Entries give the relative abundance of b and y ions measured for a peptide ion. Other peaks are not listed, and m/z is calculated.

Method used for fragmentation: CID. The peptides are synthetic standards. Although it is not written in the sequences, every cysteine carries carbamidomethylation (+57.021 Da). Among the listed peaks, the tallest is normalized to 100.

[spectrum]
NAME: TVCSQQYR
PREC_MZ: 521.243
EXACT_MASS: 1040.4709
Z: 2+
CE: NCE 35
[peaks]
175.12 ... 2 = y1
201.12 ... 13 = b2
338.18 ... 8 = y2
361.15 ... 6 = b3
421.18 ... 100 = y6^2+
448.19 ... 1 = b4
466.24 ... 10 = y3
470.72 ... 4 = y7^2+
576.24 ... 2 = b5
594.30 ... 5 = y4
681.33 ... 19 = y5
704.30 ... 3 = b6
841.36 ... 60 = y6
867.37 ... 2 = b7

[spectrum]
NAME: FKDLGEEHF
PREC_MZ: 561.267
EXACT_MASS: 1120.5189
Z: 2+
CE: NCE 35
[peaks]
276.17 ... 19 = b2
303.15 ... 8 = y2
391.20 ... 13 = b3
432.19 ... 10 = y3
478.73 ... 57 = b8^2+
487.73 ... 56 = y8^2+
504.28 ... 13 = b4
618.25 ... 32 = y5
690.35 ... 10 = b6
731.34 ... 27 = y6
819.39 ... 7 = b7
846.36 ... 100 = y7
956.45 ... 6 = b8
974.46 ... 3 = y8

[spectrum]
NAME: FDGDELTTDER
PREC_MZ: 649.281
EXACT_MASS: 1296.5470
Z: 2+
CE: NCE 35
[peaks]
263.10 ... 15 = b2
304.16 ... 37 = y2
320.12 ... 3 = b3
419.19 ... 11 = y3
435.15 ... 18 = b4
518.23 ... 6 = y9^2+
520.24 ... 41 = y4
564.19 ... 17 = b5
575.75 ... 3 = y10^2+
621.28 ... 100 = y5
677.28 ... 25 = b6
734.37 ... 60 = y6
778.33 ... 8 = b7
863.41 ... 29 = y7
879.37 ... 3 = b8
978.44 ... 9 = y8
994.40 ... 33 = b9
1035.46 ... 54 = y9
1123.44 ... 3 = b10
1150.49 ... 7 = y10